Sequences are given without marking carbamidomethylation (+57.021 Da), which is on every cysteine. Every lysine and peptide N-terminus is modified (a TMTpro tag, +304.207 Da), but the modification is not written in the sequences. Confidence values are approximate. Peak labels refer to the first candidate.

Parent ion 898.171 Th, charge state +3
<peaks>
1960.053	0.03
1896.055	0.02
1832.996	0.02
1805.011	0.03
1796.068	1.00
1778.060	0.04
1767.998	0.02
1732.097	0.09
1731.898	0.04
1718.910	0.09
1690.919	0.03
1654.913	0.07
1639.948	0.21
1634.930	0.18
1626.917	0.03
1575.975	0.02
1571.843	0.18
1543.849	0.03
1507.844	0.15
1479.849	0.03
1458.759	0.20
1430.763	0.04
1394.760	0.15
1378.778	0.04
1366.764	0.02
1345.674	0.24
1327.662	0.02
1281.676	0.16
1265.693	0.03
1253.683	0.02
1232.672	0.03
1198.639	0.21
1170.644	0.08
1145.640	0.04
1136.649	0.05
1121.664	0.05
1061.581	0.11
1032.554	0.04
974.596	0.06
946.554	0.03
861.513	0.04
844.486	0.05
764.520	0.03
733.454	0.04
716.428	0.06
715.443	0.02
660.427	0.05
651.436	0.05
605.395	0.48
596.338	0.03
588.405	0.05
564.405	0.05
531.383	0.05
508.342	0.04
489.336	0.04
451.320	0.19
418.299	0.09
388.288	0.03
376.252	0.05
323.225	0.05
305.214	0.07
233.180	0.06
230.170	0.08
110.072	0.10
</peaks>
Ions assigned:
- y1, 451.32
- y2, 508.34
- y3, 605.40
- y4, 733.45
- y5, 861.51
- y6, 974.60
- y7, 1121.66
- b1, 376.25
- b2, 489.34
- b3, 588.41
- b6, 946.55
- b7, 1061.58
- b8, 1198.64
- b9, 1345.67
- b10, 1458.76
- b11, 1571.84
- b12, 1718.91
- b14, 1960.05
- y4-H2O, 715.44
- y4-NH3, 716.43
- y5-NH3, 844.49
- b9-CH4SO, 1281.68
- b9-H2O, 1327.66
- b10-CH4SO, 1394.76
- b11-CH4SO, 1507.84
- b12-CH4SO, 1654.91
- b13-CH4SO, 1768.00
- b14-CH4SO, 1896.06
- a8, 1170.64
- a10, 1430.76
- a11, 1543.85
- a12, 1690.92
- imm. H, 110.07
- intact tag, 305.21
Top hit: ALVQTEDHM[Oxidation]LLFLQQPGK (very high, 99%)
Modifications: oxidation on M9
Intensity explained: 56%
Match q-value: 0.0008
From protein: ER membrane protein complex subunit 1 (EMC1, A0A9F2R5J4)
Position in protein: 378-395
Organism: Python bivittatus
Neutral mass: 2691.491 Da
Order taken from the database: Q4-E6

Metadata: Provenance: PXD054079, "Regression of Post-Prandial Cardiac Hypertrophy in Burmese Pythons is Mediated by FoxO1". The sample was prepared from Python bivittatus. Recorded for this sample: material: heart ventricle tissue; mixed: pooled feeding timepoints (TMT multiplex). The digesting enzyme was trypsin. Data were collected on Q Exactive HF-X. Peaks come from MaxQuant's processed lists, in which most multiply charged fragments are given as 1+.